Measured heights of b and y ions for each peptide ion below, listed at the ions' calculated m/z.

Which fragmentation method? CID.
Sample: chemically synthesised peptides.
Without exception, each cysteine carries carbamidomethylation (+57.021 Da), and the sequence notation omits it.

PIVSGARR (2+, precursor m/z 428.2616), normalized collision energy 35
175.119, 86 y1
211.144, 81 b2
230.143, 8 y4²⁺
273.659, 14 y5²⁺
310.213, 25 b3
323.193, 100 y6²⁺
331.220, 8 y2
341.206, 14 b7²⁺
379.735, 31 y7²⁺
397.245, 44 b4
402.257, 22 y3
454.266, 11 b5
459.279, 31 y4
525.303, 14 b6
546.311, 61 y5
645.379, 58 y6
681.404, 56 b7
758.463, 8 y7

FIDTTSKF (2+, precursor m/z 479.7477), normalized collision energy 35
166.086, 8 y1
261.160, 28 b2
294.181, 2 y2
376.187, 8 b3
381.213, 4 y3
397.208, 4 b7²⁺
578.282, 3 b5
583.309, 10 y5
665.314, 3 b6
698.336, 100 y6
793.409, 15 b7
811.420, 3 y7

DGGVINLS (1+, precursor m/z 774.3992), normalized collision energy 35
329.146, 7 b4
333.177, 1 y3
442.230, 10 b5
446.261, 6 y4
556.273, 12 b6
669.357, 100 b7

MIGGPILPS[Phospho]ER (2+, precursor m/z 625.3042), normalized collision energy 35
175.119, 1 y1
245.132, 11 b2
302.153, 4 b3
304.162, 4 y2
341.152, 2 y5²⁺
359.175, 9 b4
397.694, 5 y6²⁺
446.220, 7 y7²⁺
456.228, 3 b5
471.160, 18 y3
474.731, 1 y8²⁺
503.242, 13 y9²⁺
559.784, 5 y10²⁺
568.213, 100 y4
569.312, 43 b6
681.297, 18 y5
682.396, 74 b7
779.448, 2 b8
794.381, 6 y6
891.434, 22 y7
948.455, 4 y8
1005.477, 36 y9
1075.489, 3 b10

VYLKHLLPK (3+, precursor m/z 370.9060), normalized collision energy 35
147.113, 2 y1
235.670, 40 y4²⁺
244.166, 14 y2
263.139, 15 b2
304.200, 9 y5²⁺
321.192, 2 b5²⁺
357.250, 6 y3
424.789, 96 y7²⁺
434.276, 5 b7²⁺
470.334, 7 y4
482.803, 3 b8²⁺
506.321, 100 y8²⁺
607.393, 13 y5
641.377, 1 b5
735.488, 2 y6
867.545, 2 b7

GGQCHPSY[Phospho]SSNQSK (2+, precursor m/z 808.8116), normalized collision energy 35
234.145, 1 y2
243.109, 1 b3
362.203, 3 y3
362.645, 2 b7²⁺
403.139, 4 b4
476.246, 3 y4
540.198, 51 b5
563.278, 5 y5
607.746, 4 y10²⁺
637.251, 3 b6
650.310, 12 y6
687.761, 9 y11²⁺
692.243, 1 b12²⁺
724.283, 5 b7
735.759, 7 b13²⁺
751.790, 3 y12²⁺
780.301, 3 y13²⁺
893.340, 6 y7
967.313, 7 b8
980.372, 10 y8
1054.345, 3 b9
1077.425, 100 y9
1141.377, 2 b10
1214.484, 9 y10
1255.420, 8 b11
1383.478, 13 b12
1470.510, 1 b13

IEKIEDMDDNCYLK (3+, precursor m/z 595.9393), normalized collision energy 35
242.660, 1 b4²⁺
243.134, 14 b2
260.197, 6 y2
349.171, 3 y5²⁺
364.695, 6 b6²⁺
371.229, 4 b3
406.684, 5 y6²⁺
423.260, 8 y3
430.215, 11 b7²⁺
464.197, 11 y7²⁺
484.313, 5 b4
487.729, 21 b8²⁺
529.718, 8 y8²⁺
545.242, 16 b9²⁺
583.291, 14 y4
587.231, 13 y9²⁺
613.356, 9 b5
651.753, 3 y10²⁺
682.279, 5 b11²⁺
697.334, 25 y5
708.294, 5 y11²⁺
728.383, 17 b6
763.811, 21 b12²⁺
772.342, 100 y12²⁺
812.361, 44 y6
820.353, 12 b13²⁺
836.863, 72 y13²⁺
859.423, 10 b7
927.388, 43 y7
974.450, 5 b8
1058.428, 4 y8
1089.477, 2 b9
1173.455, 2 y9

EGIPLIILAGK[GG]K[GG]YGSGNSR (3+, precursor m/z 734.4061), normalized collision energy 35
300.155, 3 b3
433.215, 1 y4
491.739, 15 y8²⁺
520.247, 2 y5
577.269, 9 y6
610.374, 1 b11²⁺
612.808, 4 y9²⁺
623.376, 2 b6
641.318, 15 y10²⁺
676.837, 19 y11²⁺
740.332, 6 y7
789.921, 33 y13²⁺
812.975, 1 b13²⁺
841.485, 1 b14²⁺
846.463, 34 y14²⁺
849.544, 1 b8
903.005, 6 y15²⁺
913.512, 1 b16²⁺
920.582, 3 b9
951.531, 100 y16²⁺
970.534, 1 b17²⁺
982.470, 2 y8
1008.073, 4 y17²⁺